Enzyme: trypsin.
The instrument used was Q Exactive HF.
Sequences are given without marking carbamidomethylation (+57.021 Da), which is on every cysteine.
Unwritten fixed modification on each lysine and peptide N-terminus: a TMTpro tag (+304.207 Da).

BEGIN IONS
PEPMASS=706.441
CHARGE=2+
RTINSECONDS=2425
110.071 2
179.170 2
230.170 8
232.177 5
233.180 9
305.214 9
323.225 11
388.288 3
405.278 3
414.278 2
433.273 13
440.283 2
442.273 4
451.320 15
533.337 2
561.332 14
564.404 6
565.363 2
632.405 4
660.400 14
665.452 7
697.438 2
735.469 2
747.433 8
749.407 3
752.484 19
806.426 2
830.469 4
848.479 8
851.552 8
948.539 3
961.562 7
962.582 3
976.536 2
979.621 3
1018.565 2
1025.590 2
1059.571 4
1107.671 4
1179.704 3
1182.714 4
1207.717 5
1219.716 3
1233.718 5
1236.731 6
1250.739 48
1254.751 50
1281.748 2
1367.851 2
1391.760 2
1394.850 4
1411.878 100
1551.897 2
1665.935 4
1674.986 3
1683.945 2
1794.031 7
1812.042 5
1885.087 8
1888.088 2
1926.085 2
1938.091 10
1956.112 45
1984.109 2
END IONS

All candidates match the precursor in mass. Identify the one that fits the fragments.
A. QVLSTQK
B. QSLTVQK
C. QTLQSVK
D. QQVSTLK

D = QQVSTLK.

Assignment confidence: confident
Peak labels:
ion	m/z
tag ion	305.214
a1	405.278
b1	433.273
y1	451.320
a2	533.337
b2	561.332
y2	564.404
a3	632.405
b3	660.400
y3	665.452
precursor-H2O(2+)	697.438
b4	747.433
y4	752.484
b5-H2O	830.469
b5	848.479
y5	851.552
b6	961.562
y6-NH3	962.582
precursor	1411.878